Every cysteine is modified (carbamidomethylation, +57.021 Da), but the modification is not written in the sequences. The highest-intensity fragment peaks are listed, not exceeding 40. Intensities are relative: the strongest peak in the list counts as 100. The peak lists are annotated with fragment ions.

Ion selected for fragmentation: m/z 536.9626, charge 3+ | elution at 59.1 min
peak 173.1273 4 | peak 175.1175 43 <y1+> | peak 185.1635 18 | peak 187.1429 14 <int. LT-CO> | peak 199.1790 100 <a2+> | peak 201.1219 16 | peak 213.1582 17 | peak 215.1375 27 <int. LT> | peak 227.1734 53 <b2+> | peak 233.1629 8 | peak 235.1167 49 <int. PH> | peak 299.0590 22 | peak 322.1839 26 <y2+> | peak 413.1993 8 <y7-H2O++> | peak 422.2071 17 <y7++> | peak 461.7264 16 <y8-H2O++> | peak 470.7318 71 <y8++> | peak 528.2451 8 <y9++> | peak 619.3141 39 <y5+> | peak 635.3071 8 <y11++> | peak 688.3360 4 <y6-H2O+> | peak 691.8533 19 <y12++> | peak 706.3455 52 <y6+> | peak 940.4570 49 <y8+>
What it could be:
1) LLLTIDPHSPAEFR: 99%
Modifications: none
Chemical formula: C74H117N19O21
Monoisotopic mass: 1607.8671 Da
Bond coverage: 9 of 13
Cleavage: one end was not made by the enzyme

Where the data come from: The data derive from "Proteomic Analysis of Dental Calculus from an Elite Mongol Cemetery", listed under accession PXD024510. Dental calculus demineralised and proteins extracted by SP3 modified for calculus, trypsin digestion; nanoLC on C18 HSS T3 column, Q Exactive or Q Exactive HF, data-dependent top-12 HCD. The sample: organism: Homo sapiens; material: dental calculus (archaeological); extract: SP3 protein extraction, trypsin digest. The peptides come from proteins digested with trypsin.